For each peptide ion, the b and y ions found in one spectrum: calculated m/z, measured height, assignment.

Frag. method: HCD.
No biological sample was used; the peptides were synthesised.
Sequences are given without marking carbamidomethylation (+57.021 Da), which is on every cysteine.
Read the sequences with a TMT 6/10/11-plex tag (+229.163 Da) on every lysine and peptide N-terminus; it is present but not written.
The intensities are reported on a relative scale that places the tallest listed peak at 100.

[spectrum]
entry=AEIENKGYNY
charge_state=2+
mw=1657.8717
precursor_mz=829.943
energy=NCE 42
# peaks
301.207 / 35 <b1> | 430.250 / 100 <b2> | 543.334 / 29 <b3> | 572.342 / 6 <b6(2+)> | 600.853 / 8 <b7(2+)> | 672.377 / 43 <b4> | 682.385 / 2 <b8(2+)> | 739.406 / 4 <b9(2+)> | 786.419 / 24 <b5> | 873.467 / 10 <y5>
1116.552 / 6 <y7> | 1229.636 / 3 <y8>

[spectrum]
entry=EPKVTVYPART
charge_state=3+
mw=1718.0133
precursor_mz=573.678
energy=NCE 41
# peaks
120.066 / 4 <y1> | 276.167 / 5 <y2> | 347.204 / 4 <y3> | 359.213 / 89 <b1> | 407.265 / 25 <b3(2+)> | 444.257 / 23 <y4> | 456.266 / 4 <b2> | 456.800 / 27 <b4(2+)> | 507.323 / 90 <b5(2+)> | 556.858 / 89 <b6(2+)>
607.320 / 19 <y5> | 632.385 / 4 <y9(2+)> | 638.389 / 65 <b7(2+)> | 680.911 / 100 <y10(2+)> | 706.388 / 30 <y6> | 722.434 / 14 <b9(2+)> | 807.436 / 36 <y7> | 813.523 / 5 <b3> | 906.504 / 24 <y8> | 1013.640 / 4 <b5>
1112.708 / 6 <b6>

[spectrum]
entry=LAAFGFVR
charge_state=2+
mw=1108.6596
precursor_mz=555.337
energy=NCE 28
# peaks
175.119 / 100 <y1> | 274.187 / 4 <y2> | 343.254 / 56 <b1> | 414.291 / 17 <b2> | 478.277 / 7 <y4> | 485.328 / 15 <b3> | 632.397 / 11 <b4> | 689.418 / 26 <b5> | 696.383 / 13 <y6> | 767.420 / 37 <y7>
836.487 / 38 <b6> | 935.555 / 30 <b7>

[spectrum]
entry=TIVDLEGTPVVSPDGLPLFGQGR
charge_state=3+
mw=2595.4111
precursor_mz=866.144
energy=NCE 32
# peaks
175.119 / 6 <y1> | 232.140 / 7 <y2> | 387.716 / 5 <y7(2+)> | 417.220 / 12 <y4> | 444.302 / 8 <b2> | 543.370 / 8 <b3> | 564.289 / 13 <y5> | 578.809 / 17 <y11(2+)> | 622.325 / 8 <y12(2+)> | 658.397 / 37 <b4>
677.373 / 5 <y6> | 769.920 / 11 <y15(2+)> | 771.481 / 27 <b5> | 774.426 / 95 <y7> | 887.510 / 5 <y8> | 900.524 / 43 <b6> | 944.531 / 37 <y9> | 957.545 / 33 <b7> | 1058.593 / 98 <b8> | 1156.611 / 100 <y11>
1243.643 / 64 <y12> | 1254.714 / 12 <b10> | 1342.711 / 24 <y13> | 1353.783 / 11 <b11> | 1440.815 / 8 <b12> | 1441.780 / 10 <y14> | 1538.833 / 16 <y15>

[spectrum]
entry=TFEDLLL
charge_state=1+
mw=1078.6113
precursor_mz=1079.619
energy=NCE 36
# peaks
331.218 / 16 <b1> | 478.286 / 9 <b2> | 607.329 / 12 <b3> | 722.356 / 100 <b4> | 835.440 / 18 <b5> | 948.524 / 7 <b6>

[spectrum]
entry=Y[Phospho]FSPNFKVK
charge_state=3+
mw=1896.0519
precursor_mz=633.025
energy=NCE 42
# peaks
376.276 / 100 <y1> | 416.805 / 13 <y3(2+)> | 473.200 / 73 <b1> | 475.344 / 68 <y2> | 490.339 / 51 <y4(2+)> | 547.360 / 3 <y5(2+)> | 595.887 / 80 <y6(2+)> | 620.268 / 25 <b2> | 639.403 / 34 <y7(2+)> | 707.300 / 32 <b3>
711.865 / 20 <b7(2+)> | 712.937 / 20 <y8(2+)> | 761.399 / 10 <b8(2+)> | 918.396 / 16 <b5> | 1065.464 / 7 <b6> | 1093.713 / 5 <y5> | 1190.766 / 8 <y6>

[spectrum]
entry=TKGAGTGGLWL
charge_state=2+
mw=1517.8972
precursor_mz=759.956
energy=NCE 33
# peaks
318.181 / 14 <y2> | 331.218 / 2 <b1> | 437.282 / 2 <b5(2+)> | 487.805 / 5 <b6(2+)> | 516.316 / 8 <b7(2+)> | 544.827 / 47 <b8(2+)> | 601.369 / 100 <b9(2+)> | 688.476 / 2 <b2> | 694.409 / 40 <b10(2+)> | 745.497 / 1 <b3>
816.534 / 2 <b4> | 873.556 / 2 <b5> | 974.604 / 2 <b6> | 1031.625 / 1 <b7> | 1088.646 / 6 <b8> | 1201.730 / 11 <b9>

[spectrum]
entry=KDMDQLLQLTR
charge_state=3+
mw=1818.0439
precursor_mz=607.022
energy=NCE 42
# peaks
175.119 / 45 <y1> | 276.167 / 8 <y2> | 294.218 / 5 <b1(2+)> | 315.700 / 2 <y5(2+)> | 351.731 / 62 <b2(2+)> | 389.251 / 8 <y3> | 417.251 / 5 <b3(2+)> | 474.765 / 100 <b4(2+)> | 517.309 / 12 <y4> | 538.794 / 77 <b5(2+)>
587.428 / 3 <b1> | 595.336 / 49 <b6(2+)> | 630.393 / 17 <y5> | 651.878 / 19 <b7(2+)> | 715.908 / 7 <b8(2+)> | 743.477 / 9 <y6> | 871.536 / 29 <y7> | 948.522 / 6 <b4> | 986.563 / 5 <y8> | 1076.581 / 5 <b5>
1117.603 / 11 <y9> | 1189.665 / 3 <b6> | 1232.630 / 5 <y10>

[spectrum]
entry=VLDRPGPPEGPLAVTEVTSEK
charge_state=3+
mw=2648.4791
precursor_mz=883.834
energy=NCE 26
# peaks
329.239 / 25 <b1> | 357.229 / 7 <b4(2+)> | 376.276 / 61 <y1> | 434.266 / 6 <b6(2+)> | 442.323 / 7 <b2> | 482.793 / 6 <b7(2+)> | 505.318 / 23 <y2> | 557.350 / 61 <b3> | 592.350 / 50 <y3> | 595.840 / 71 <b9(2+)>
596.835 / 8 <y9(2+)> | 624.351 / 14 <b10(2+)> | 693.398 / 88 <y4> | 713.451 / 13 <b4> | 729.419 / 28 <b12(2+)> | 730.414 / 7 <y12(2+)> | 764.938 / 66 <b13(2+)> | 792.466 / 49 <y5> | 814.472 / 100 <b14(2+)> | 864.996 / 39 <b15(2+)>
891.988 / 11 <y15(2+)> | 920.499 / 14 <y16(2+)> | 921.509 / 33 <y6> | 929.517 / 83 <b16(2+)> | 969.025 / 20 <y17(2+)> | 979.051 / 68 <b17(2+)> | 1022.557 / 62 <y7> | 1029.575 / 29 <b18(2+)> | 1047.076 / 66 <y18(2+)> | 1104.589 / 7 <y19(2+)>
1121.625 / 22 <y8> | 1137.613 / 24 <b20(2+)> | 1161.131 / 25 <y20(2+)> | 1190.673 / 6 <b9> | 1192.662 / 9 <y9> | 1247.695 / 78 <b10>

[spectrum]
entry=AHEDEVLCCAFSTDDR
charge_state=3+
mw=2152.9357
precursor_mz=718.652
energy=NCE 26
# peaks
175.119 / 5 <y1> | 290.146 / 11 <y2> | 341.672 / 10 <b4(2+)> | 405.173 / 3 <y3> | 406.193 / 64 <b5(2+)> | 438.266 / 2 <b2> | 455.727 / 100 <b6(2+)> | 486.198 / 6 <y8(2+)> | 506.221 / 10 <y4> | 512.269 / 33 <b7(2+)>
566.213 / 28 <y9(2+)> | 567.309 / 3 <b3> | 592.284 / 22 <b8(2+)> | 593.253 / 30 <y5> | 622.755 / 11 <y10(2+)> | 672.300 / 15 <b9(2+)> | 682.336 / 5 <b4> | 707.818 / 22 <b10(2+)> | 740.321 / 45 <y6> | 781.352 / 6 <b11(2+)>
811.378 / 45 <b5> | 824.868 / 2 <b12(2+)> | 910.447 / 31 <b6> | 932.906 / 1 <b14(2+)> | 971.389 / 43 <y8> | 1023.531 / 26 <b7> | 1131.419 / 46 <y9> | 1183.562 / 5 <b8> | 1244.503 / 21 <y10> | 1343.592 / 2 <b9>

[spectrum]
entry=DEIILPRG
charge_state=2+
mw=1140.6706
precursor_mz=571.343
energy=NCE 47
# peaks
232.140 / 3 <y2> | 329.193 / 34 <y3> | 345.197 / 45 <b1> | 442.277 / 11 <y4> | 474.240 / 100 <b2> | 555.361 / 7 <y5> | 587.324 / 78 <b3> | 668.445 / 10 <y6> | 700.408 / 27 <b4> | 797.488 / 16 <y7>
813.492 / 3 <b5>

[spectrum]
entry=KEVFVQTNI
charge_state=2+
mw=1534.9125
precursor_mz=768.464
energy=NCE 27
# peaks
246.145 / 11 <y2> | 347.193 / 13 <y3> | 475.251 / 9 <y4> | 481.807 / 13 <b4(2+)> | 531.342 / 28 <b5(2+)> | 574.320 / 3 <y5> | 587.428 / 3 <b1> | 595.371 / 81 <b6(2+)> | 645.895 / 80 <b7(2+)> | 702.916 / 100 <b8(2+)>
716.471 / 5 <b2> | 721.388 / 2 <y6> | 815.539 / 8 <b3> | 962.608 / 9 <b4> | 1061.676 / 17 <b5> | 1189.734 / 13 <b6> | 1290.782 / 4 <b7>

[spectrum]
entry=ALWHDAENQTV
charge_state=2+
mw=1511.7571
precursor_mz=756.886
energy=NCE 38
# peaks
110.071 / 8 <imm(H)> | 118.086 / 3 <y1> | 219.134 / 4 <y2> | 301.207 / 17 <b1> | 414.291 / 51 <b2> | 426.732 / 100 <b5(2+)> | 462.250 / 40 <b6(2+)> | 526.772 / 38 <b7(2+)> | 583.793 / 35 <b8(2+)> | 600.371 / 32 <b3>
647.823 / 10 <b9(2+)> | 737.430 / 13 <b4> | 852.457 / 24 <b5> | 923.494 / 7 <b6> | 1052.536 / 7 <b7> | 1166.579 / 5 <b8>